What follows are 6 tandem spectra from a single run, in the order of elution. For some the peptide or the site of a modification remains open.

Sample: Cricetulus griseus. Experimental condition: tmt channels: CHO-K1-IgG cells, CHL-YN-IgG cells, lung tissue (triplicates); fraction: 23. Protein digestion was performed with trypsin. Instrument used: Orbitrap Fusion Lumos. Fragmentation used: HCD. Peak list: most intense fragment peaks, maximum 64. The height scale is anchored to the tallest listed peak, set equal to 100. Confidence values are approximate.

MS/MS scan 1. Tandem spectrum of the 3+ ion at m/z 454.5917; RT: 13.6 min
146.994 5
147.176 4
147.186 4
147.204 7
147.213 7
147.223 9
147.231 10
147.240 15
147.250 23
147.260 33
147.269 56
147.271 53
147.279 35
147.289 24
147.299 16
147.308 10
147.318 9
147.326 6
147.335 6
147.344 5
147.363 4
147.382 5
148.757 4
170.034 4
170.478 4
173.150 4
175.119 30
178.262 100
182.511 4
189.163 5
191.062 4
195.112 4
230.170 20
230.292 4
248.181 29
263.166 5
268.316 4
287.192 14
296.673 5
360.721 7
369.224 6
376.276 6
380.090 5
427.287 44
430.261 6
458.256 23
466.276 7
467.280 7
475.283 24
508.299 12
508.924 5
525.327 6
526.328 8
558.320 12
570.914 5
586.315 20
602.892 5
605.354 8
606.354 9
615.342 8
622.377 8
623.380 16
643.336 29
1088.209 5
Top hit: (+229.16)-GGGGQGPPPPRR
Confidence: 0.95
Bond coverage: 7 of 11
Peak identities: {"y(1)": 175.12, "b(6)": 643.34, "b(4)": 458.26, "tag ion": 230.17, "b(5)": 586.32, "b(1)": 287.19, "y(4)-NH3": 508.30, "a(5)": 558.32, "a(6)": 615.34, "y(5)-NH3": 605.35, "y(5)": 622.38, "a(4)": 430.26, "y(4)": 525.33, "y(4)++": 263.17}

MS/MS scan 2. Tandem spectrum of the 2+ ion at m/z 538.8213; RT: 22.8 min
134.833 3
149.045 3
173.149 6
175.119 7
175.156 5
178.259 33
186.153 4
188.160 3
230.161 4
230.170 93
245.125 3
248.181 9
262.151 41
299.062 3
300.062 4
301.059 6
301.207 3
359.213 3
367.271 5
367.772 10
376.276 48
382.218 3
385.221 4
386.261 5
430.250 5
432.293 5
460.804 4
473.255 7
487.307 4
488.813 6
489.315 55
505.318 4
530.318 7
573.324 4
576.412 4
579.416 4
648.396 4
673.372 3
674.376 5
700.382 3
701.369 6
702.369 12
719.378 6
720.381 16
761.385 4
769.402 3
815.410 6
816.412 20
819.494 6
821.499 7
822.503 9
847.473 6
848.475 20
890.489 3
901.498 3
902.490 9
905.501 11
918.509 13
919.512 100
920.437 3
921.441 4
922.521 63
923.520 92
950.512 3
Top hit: unassigned

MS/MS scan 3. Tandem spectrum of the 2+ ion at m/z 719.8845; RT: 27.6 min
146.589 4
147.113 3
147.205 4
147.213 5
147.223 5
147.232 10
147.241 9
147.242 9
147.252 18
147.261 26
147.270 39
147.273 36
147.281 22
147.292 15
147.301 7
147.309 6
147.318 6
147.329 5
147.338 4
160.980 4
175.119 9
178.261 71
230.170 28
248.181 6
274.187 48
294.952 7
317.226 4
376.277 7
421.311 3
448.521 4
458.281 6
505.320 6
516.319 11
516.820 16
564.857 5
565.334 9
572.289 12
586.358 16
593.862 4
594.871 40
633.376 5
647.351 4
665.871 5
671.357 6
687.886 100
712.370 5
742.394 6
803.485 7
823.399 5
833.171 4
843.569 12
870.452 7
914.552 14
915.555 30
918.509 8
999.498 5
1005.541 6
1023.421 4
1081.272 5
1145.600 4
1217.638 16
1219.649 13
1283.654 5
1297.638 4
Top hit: (+229.16)-GM(+15.99)SDVAQEK(+229.16)
Confidence: 0.65
Peak identities: {"p-CH4SO++": 687.89, "tag ion": 230.17, "b(4)-CH4SO": 572.29, "y(6)": 918.51, "b(7)-CH4SO": 870.45, "y(5)": 803.49, "y(1)": 376.28, "b(6)-CH4SO": 742.39, "y(7)": 1005.54, "y(2)": 505.32, "b(5)-CH4SO": 671.36, "y(3)": 633.38, "b(8)-CH4SO": 999.50}

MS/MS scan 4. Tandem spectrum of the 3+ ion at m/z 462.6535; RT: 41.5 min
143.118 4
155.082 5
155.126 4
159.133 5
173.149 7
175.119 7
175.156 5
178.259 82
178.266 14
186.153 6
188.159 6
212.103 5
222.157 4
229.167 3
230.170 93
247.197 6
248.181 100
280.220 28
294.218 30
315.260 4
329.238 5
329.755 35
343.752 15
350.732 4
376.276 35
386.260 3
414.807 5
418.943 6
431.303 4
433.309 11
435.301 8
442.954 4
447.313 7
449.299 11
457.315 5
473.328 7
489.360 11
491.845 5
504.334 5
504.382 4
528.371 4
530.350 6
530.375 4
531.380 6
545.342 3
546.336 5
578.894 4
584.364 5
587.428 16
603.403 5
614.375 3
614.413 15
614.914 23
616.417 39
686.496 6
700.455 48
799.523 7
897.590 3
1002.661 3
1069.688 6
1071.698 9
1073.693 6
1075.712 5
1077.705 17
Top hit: (+229.16)-VK(+229.16)GLGPK(+229.16)
Confidence: 0.55
Peak identities: {"tag ion": 230.17, "y(5)": 700.46, "y(1)": 376.28, "b(2)++": 343.75, "y(2)": 473.33, "b(2)": 686.50, "y(3)": 530.35, "b(5)++": 457.32, "b(1)": 329.24, "y(5)++": 350.73}

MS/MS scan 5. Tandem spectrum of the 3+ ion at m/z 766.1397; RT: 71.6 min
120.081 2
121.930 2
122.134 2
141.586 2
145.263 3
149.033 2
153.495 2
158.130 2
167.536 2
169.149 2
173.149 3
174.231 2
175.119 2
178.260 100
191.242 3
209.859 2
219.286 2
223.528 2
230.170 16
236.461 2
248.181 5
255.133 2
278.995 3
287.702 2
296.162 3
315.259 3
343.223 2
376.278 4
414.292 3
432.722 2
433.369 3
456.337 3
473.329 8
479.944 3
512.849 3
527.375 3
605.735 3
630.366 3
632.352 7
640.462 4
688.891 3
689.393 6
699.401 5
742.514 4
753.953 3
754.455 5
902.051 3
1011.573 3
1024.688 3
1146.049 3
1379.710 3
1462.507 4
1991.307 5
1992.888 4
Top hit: none found

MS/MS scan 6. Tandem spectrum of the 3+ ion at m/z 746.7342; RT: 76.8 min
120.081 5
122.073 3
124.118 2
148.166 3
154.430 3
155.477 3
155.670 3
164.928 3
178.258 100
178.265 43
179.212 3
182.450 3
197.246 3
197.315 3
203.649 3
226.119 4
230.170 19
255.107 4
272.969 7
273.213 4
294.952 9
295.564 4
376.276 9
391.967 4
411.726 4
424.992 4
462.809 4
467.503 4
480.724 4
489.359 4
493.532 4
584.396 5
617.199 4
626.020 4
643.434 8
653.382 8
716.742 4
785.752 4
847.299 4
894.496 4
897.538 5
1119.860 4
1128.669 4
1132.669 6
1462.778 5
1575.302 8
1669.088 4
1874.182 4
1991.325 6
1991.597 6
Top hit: no peptide assigned